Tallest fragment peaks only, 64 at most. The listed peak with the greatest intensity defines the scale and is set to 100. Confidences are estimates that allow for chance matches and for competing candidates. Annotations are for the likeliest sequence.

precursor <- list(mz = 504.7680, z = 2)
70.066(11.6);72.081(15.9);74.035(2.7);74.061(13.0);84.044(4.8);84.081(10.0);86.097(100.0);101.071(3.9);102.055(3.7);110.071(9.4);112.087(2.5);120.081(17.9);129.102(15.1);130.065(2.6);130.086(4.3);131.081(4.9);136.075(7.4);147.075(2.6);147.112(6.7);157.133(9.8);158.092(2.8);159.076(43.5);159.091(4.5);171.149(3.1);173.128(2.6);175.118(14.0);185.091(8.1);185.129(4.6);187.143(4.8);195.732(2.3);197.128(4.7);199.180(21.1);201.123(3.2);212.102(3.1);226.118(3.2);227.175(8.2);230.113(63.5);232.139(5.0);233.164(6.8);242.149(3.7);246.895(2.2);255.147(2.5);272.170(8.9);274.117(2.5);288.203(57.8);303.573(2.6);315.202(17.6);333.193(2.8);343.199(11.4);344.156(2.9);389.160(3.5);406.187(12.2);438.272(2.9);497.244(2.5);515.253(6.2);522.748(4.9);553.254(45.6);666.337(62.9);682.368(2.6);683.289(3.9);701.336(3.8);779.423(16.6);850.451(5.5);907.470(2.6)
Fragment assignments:
- a1+, 74.061
- L/I immonium, 86.097
- R-NH3 immonium, 112.087
- F immonium, 120.081
- a2+, 131.081
- int AI-CO, 157.133
- y1-NH3+, 158.092
- b2+, 159.076
- y1+, 175.118
- int AI, 185.129
- int IL-CO, 199.180
- b3-H2O+, 212.102
- int IL, 227.175
- b3+, 230.113
- y2+, 232.139
- int GAI, 242.149
- a4+, 315.202
- b4+, 343.199
- y3-NH3+, 389.160
- y3+, 406.187
- b5-H2O+, 438.272
- y4+, 553.254
- y5+, 666.337
- y6+, 779.423
- y7+, 850.451
- y8+, 907.470
Rank 1: TGAILFC[Propionamide]GR
Confidence: near certain
Mods: propionamide on C7
Molecular formula: C44H73N13O12S
Calculated monoisotopic mass: 1007.5222 Da
Explained intensity: 67%
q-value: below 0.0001
Measured neutral mass: 1007.521 Da
Residues whose order the peaks leave open: none

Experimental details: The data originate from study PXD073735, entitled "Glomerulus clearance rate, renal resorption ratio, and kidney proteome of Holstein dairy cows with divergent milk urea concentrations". The sample was sourced from Bos taurus. Conditions of this sample: strain: German Holstein; material: kidney cortex and medulla; medium: total mixed ration, 15% crude protein. Cleaved with trypsin. Spectra were acquired on Q Exactive HF.